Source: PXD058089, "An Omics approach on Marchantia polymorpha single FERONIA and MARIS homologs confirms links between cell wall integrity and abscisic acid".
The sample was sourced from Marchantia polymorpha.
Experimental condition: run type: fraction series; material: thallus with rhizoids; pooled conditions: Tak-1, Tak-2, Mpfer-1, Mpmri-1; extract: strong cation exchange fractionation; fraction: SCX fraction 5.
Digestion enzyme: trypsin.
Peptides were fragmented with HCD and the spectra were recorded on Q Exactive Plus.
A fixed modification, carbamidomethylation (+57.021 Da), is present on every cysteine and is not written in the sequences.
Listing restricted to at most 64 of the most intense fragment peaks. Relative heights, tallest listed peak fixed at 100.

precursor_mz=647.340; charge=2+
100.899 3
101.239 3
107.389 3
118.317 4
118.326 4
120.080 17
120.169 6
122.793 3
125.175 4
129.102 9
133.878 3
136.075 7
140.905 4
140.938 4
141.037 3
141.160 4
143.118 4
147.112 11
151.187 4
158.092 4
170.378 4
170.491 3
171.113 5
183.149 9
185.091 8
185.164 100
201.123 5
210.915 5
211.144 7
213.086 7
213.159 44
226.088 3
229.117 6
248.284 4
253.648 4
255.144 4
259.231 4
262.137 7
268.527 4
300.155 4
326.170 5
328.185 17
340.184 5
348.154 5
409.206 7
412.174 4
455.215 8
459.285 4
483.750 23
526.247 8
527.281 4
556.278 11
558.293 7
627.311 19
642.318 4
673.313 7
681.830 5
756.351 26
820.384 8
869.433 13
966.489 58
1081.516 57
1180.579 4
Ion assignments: 147.112 -> y1, 262.137 -> y2, 409.206 -> y3, 556.278 -> y4, 627.311 -> y5, 756.351 -> y6, 869.433 -> y7, 966.489 -> y8, 483.750 -> y8^2+, 1081.516 -> y9, 1180.579 -> y10, 213.159 -> b2, 328.185 -> b3, 129.102 -> y1-H2O, 185.164 -> a2, 183.149 -> internal-PL-CO, 185.091 -> internal-DP-CO, 211.144 -> internal-PL, 213.086 -> internal-DP, 326.170 -> internal-DPL, 340.184 -> internal-PLE, 348.154 -> internal-EAF, 455.215 -> internal-DPLE, 558.293 -> internal-PLEAF, 120.080 -> F immonium
Putative IDs:
1. LVDPLEAFFDK	confident, 99%
PTMs: none
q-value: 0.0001
Organism: Marchantia polymorpha
Observed mass: 1292.665 Da
Residues whose order the peaks leave open: none